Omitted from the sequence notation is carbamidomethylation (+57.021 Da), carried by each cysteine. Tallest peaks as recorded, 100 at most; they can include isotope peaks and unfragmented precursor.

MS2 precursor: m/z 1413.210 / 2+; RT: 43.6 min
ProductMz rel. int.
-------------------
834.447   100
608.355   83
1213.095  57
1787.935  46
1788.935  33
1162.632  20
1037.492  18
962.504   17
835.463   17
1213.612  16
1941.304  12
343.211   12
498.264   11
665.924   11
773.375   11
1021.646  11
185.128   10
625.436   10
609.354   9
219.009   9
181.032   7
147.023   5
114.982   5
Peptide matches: {"ALSQPEAGPGEPDQLTASLQPEPPAPAR at M+1": "90%"}
Modifications: none; Calculated mass: 2823.4039 Da; Cleavages seen: 8 of 27
Peaks accounted for:
343.211: y3 +PAR
608.355: y6 +PPA
834.447: y8 +PE
962.504: y9 +Q
1162.632: y11 +SL
1787.935: y17
1213.095: y24++
185.128: b2 +AL
1037.492: b11
609.354: y6 iso1
1788.935: y17 iso1

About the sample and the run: Sample organism: Homo sapiens. Digestion: trypsin. The technique used to fragment the peptides was HCD.